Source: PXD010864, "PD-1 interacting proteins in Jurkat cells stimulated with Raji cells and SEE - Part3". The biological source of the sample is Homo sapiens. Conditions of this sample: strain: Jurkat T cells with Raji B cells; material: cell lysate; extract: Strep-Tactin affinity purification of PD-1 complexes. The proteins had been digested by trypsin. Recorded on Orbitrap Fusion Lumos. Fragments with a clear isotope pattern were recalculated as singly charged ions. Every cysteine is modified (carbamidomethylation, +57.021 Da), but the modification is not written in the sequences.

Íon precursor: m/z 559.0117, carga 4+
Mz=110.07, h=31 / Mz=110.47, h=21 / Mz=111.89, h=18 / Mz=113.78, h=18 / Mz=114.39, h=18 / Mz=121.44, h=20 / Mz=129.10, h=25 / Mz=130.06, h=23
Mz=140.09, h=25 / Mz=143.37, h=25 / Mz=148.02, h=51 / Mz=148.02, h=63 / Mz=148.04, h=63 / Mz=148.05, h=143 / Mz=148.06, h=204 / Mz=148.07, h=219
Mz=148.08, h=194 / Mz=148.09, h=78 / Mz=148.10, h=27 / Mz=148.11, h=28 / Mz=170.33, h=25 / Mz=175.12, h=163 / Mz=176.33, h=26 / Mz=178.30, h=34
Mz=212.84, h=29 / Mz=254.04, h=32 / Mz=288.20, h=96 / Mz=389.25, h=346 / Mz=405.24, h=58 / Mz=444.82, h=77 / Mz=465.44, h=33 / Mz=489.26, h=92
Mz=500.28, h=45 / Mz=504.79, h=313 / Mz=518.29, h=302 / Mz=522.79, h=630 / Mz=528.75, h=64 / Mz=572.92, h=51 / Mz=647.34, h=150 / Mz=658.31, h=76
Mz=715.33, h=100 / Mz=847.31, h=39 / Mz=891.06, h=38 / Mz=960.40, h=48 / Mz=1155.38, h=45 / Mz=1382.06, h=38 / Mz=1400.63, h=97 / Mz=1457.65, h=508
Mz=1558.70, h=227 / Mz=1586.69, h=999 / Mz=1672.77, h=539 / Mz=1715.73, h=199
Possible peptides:
1) NFHIFYQLLEGGEEETLR and a calcium ion in place of two protons (+37.947 Da), position not fixed by the fragments 0.40
Precursor neutral mass: 2232.018 Da
What each peak is:
m/z 175.12: y1
m/z 288.20: y2
m/z 389.25: y3
m/z 518.29: y4
m/z 647.34: y5
m/z 1400.63: b11
m/z 1457.65: b12
m/z 1586.69: b13
m/z 1715.73: b14
m/z 500.28: y4-H2O
m/z 1558.70: a13
m/z 110.07: imm. H